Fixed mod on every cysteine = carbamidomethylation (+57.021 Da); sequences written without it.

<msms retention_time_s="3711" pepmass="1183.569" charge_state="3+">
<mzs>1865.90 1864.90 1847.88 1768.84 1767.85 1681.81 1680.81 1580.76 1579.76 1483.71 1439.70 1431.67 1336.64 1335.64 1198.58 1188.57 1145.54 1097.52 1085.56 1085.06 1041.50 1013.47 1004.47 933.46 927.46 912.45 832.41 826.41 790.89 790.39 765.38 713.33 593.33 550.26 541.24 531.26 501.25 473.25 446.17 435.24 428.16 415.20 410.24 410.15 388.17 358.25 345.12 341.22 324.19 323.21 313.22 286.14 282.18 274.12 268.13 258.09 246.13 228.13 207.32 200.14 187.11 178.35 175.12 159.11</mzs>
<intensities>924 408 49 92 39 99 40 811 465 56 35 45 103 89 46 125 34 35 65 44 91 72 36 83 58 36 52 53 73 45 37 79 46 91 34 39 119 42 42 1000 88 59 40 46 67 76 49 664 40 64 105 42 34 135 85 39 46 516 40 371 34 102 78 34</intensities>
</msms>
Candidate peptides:
* SVEGWIILVSGVHEETQEEDITNAFGDFGEIK (60%)
Observed mass: 3547.685 Da
Marked peaks:
* 593.33 = y5
* 765.38 = y7
* 912.45 = y8
* 1097.52 = y10
* 1198.58 = y11
* 1681.81 = y30 2+
* 187.11 = b2
* 1579.76 = y28-H2O 2+
* 541.24 = b5-H2O
* 159.11 = a2
* 268.13 = int(VEG-H2O)
* 286.14 = int(VEG)
Another precursor seems to contribute: NLLCPSTPFFFNTLYDPYR [z=2] - y1 175.12, b2 228.13, b3 341.22, y3 435.24, b4 501.25, y4 550.26, y5 713.33, y6 826.41, y7 927.46, y8 1041.50, y9 1188.57, y10 1335.64, y13 1680.81, y14 1767.85, y15 1864.90

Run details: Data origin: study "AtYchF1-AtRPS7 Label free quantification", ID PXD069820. Material from Arabidopsis thaliana was analysed. Sample conditions: material: whole seedlings; time: 11 days old. Digestion protease: trypsin. How were the spectra acquired? On Orbitrap Fusion Lumos, using HCD.